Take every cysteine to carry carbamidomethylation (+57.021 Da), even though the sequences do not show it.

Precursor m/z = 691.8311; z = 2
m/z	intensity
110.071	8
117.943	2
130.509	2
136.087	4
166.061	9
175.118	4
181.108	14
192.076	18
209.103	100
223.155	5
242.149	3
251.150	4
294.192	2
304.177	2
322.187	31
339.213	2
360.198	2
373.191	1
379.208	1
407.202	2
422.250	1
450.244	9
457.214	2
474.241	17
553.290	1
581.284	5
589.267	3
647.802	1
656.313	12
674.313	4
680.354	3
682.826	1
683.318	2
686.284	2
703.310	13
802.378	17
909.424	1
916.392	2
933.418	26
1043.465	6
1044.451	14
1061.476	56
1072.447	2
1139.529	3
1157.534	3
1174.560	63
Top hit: AHIQMVNDNGQR
Confidence: 99%
Close rivals: none close
Chemical formula: C55H91N21O19S
Bond coverage: 10 of 11
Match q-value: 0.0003
Peak identities: 110.071: immonium H, 175.118: y1, 181.108: a2, 209.103: b2, 223.155: HI-28 internal, 242.149: IQ internal, 251.150: HI internal, 294.192: a3, 304.177: b3-18, 322.187: b3, 360.198: y3, 373.191: IQM internal, 379.208: HIQ internal, 422.250: a4, 450.244: b4, 457.214: y4-17, 474.241: y4, 553.290: a5, 581.284: b5, 589.267: y5, 647.802: y11-17^2, 656.313: y11^2, 680.354: b6, 682.826: precursor-18^2, 683.318: precursor-17^2, 686.284: y6-17, 703.310: y6, 802.378: y7, 909.424: b8, 916.392: y8-17, 933.418: y8, 1043.465: y9-18, 1044.451: y9-17, 1061.476: y9, 1157.534: y10-17, 1174.560: y10

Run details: Experimental condition: organism: Brassica napus; material: rapeseed protein isolate; extract: alkaline extraction, acid precipitation, soluble at pH 7.2, ultrafiltration 3 kDa. Protein digestion was performed with trypsin. Recorded with HCD fragmentation (instrument: Orbitrap Exploris 480).